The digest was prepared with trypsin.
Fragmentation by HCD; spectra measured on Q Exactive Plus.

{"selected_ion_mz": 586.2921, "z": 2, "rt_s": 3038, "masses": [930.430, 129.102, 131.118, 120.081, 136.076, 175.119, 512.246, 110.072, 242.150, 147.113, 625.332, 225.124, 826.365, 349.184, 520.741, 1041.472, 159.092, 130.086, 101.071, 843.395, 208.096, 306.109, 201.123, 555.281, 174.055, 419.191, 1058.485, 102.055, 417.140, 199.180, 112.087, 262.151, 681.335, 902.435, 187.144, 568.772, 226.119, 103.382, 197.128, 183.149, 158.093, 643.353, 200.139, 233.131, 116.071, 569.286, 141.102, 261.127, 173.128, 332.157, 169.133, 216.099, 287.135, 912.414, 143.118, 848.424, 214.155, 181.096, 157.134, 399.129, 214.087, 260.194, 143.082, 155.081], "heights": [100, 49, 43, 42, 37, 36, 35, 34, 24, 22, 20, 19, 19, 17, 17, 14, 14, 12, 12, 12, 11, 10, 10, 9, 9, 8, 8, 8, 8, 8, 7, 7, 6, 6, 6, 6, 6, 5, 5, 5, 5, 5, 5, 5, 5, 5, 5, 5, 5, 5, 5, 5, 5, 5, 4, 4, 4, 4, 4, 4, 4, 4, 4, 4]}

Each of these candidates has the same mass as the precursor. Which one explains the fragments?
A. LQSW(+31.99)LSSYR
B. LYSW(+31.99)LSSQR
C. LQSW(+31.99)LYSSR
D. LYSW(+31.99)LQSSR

Candidate C: LQSW(+31.99)LYSSR. Totals of matched b and y ions: 7 for A, 2 for B, 9 for C and 4 for D.

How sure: probable, 90%
Fragment assignments: y1 +R 175.119; y2 +S 262.151; y3 +S 349.184; y4 +Y 512.246; y5 +L 625.332; y6 +W(+31.99) 843.395; y7 +S 930.430; y8 +Q 1058.485; b2 +LQ 242.150; y1-NH3 158.093; y3-NH3 332.157; y6-NH3 826.365; y7-H2O 912.414; y8-NH3 1041.472; y8-H2O++ 520.741; b2-NH3 225.124; a2 214.155; int(QS) 216.099; int(SW(+31.99)) 306.109; int(SW(+31.99)L) 419.191; imm Q 101.071; imm R-NH3 112.087; imm Y 136.076; imm W 159.092